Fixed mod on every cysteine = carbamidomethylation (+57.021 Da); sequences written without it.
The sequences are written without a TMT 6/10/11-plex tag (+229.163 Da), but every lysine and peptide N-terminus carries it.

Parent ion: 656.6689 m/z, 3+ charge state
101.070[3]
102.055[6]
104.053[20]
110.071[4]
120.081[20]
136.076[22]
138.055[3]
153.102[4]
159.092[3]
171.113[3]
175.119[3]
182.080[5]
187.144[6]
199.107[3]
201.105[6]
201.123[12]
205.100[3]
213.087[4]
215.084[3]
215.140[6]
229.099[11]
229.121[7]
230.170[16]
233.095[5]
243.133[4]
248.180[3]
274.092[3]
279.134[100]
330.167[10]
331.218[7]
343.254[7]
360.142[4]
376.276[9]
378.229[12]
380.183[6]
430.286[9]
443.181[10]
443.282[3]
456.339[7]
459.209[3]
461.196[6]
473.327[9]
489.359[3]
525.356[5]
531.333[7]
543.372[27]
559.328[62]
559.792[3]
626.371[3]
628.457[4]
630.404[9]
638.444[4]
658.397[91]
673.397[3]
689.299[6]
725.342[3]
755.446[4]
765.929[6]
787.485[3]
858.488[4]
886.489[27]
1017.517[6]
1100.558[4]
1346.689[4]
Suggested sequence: TVEVPMMTLDLETPY
How sure: 99%
Calculated mass: 1966.9834 Da; Matched intensity: 70%; Bonds covered: 10 of 14; Neutral mass: 1966.985 Da; Termini: one end was not made by the enzyme
Peaks accounted for:
279.13 → y2
658.40 → b4
559.33 → b3
886.49 → b6
136.08 → imm. Y
104.05 → imm. M
230.17 → whole tag
229.10 → internal PM
330.17 → internal TLD
430.29 → b2
630.40 → a4
531.33 → a3
331.22 → b1
689.30 → internal PMMTLD
201.11 → internal PM-CO
102.06 → imm. E
187.14 → internal TL-CO
215.14 → internal TL
380.18 → y3
233.10 → internal MT
182.08 → y1
243.13 → internal LE
1346.69 → b10
755.45 → b5
1100.56 → b8-H2O
360.14 → internal PMM
215.08 → internal MT-H2O
199.11 → internal TP
459.21 → internal VPMM
205.10 → internal MT-CO
171.11 → internal TP-CO

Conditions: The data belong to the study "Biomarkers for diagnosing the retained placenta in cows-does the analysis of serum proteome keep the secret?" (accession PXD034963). The biological source of the sample is Bos taurus. The proteins were cleaved with trypsin. Analysis was carried out on Q Exactive.